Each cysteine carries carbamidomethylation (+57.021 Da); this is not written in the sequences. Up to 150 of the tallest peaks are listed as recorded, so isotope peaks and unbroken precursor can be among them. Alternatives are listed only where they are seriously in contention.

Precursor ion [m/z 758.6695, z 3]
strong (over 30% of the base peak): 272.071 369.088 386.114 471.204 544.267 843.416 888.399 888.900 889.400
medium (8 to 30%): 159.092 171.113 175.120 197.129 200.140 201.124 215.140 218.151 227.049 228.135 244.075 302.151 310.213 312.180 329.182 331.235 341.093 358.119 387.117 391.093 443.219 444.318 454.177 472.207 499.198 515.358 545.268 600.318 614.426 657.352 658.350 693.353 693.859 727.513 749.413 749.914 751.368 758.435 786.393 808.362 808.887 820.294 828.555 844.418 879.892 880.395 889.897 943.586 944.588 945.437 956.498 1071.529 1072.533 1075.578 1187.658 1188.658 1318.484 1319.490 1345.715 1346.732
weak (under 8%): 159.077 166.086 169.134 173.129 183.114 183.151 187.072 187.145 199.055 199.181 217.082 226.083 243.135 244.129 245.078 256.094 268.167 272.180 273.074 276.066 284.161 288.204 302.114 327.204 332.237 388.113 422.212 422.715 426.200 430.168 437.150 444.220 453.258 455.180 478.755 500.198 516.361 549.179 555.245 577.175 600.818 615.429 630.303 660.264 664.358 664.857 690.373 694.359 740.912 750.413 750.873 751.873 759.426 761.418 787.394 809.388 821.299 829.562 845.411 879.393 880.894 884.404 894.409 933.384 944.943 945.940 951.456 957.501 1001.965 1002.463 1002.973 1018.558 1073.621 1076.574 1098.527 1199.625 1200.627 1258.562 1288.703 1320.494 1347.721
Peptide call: CQ[Ammonia-loss]NICDDWKDLGELTMHR
ID confidence: strong, 90%
Could also be: -
Mods: ammonia loss on Q2; Formula: C94H144N28O32S3; Calculated mass: 2272.9664 Da; Precursor error: +8.9 ppm; Explained intensity: 66%; Precursor neutral mass: 2272.987 Da; Residues the ladder does not order: C1-Q2, C5-D6
Peak labels:
159.077,int. GE-CO
159.092,immonium W
171.113,int. LG
175.120,y1
187.072,int. GE
187.145,int. LT-CO
197.129,int. LT-H2O
200.140,int. NI-CO
215.140,int. LT
226.083,int. Q[Ammonia-loss]N
228.135,int. NI
243.135,int. EL
244.075,a2
244.129,int. KD
272.071,b2
273.074,b2 isotope
276.066,int. CD
302.114,int. DW
312.180,y2
329.182,y5(2+)
358.119,a3
369.088,b3-NH3
386.114,b3
387.117,b3 isotope
391.093,int. CDD
422.212,y7(2+)
422.715,y7(2+) isotope
443.219,y3
444.220,y3 isotope
471.204,a4
472.207,a4 isotope
478.755,y8(2+)
499.198,b4
500.198,b4 isotope
544.267,y4
545.268,y4 isotope
577.175,int. CDDW
600.318,y10(2+)
600.818,y10(2+) isotope
657.352,y5
658.350,y5 isotope
693.353,y11(2+)
693.859,y11(2+) isotope
694.359,y11(2+) 2nd isotope
750.873,y12(2+)
751.368,y12(2+) isotope
751.873,y12(2+) 2nd isotope
786.393,y6
787.394,y6 isotope
843.416,y7
844.418,y7 isotope
879.393,y14-H2O(2+)
879.892,y14-NH3(2+)
880.395,y14-NH3(2+) isotope
880.894,y14-NH3(2+) 2nd isotope
888.399,y14(2+)
888.900,y14(2+) isotope
889.400,y14(2+) 2nd isotope
889.897,y14(2+) 3rd isotope
944.943,y15(2+)
945.437,y15(2+) isotope
945.940,y15(2+) 2nd isotope
956.498,y8
957.501,y8 isotope
1001.965,y16(2+)
1002.463,y16(2+) isotope
1002.973,y16(2+) 2nd isotope
1071.529,y9
1072.533,y9 isotope
1199.625,y10
1200.627,y10 isotope
1318.484,b10
1319.490,b10 isotope
1320.494,b10 2nd isotope

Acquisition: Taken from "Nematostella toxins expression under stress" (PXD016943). Taxonomy: Nematostella vectensis. The study asks how abiotic stress affects venom (toxin) production in the sea anemone Nematostella vectensis from populations along a latitudinal cline. For proteomics, female polyps from a Massachusetts and a North Carolina population were exposed to a combined stress (heat, salinity, UV) or kept at control conditions, and their proteomes were compared by label-free quantification, with control and stress samples run in pairs and technical triplicates. Conditions of this sample: material: whole polyps (3 females pooled); strain: North Carolina population; treatment: control (20 °C, normal conditions). The peptides come from proteins digested with trypsin. Spectra were acquired by HCD fragmentation; the instrument was Q Exactive.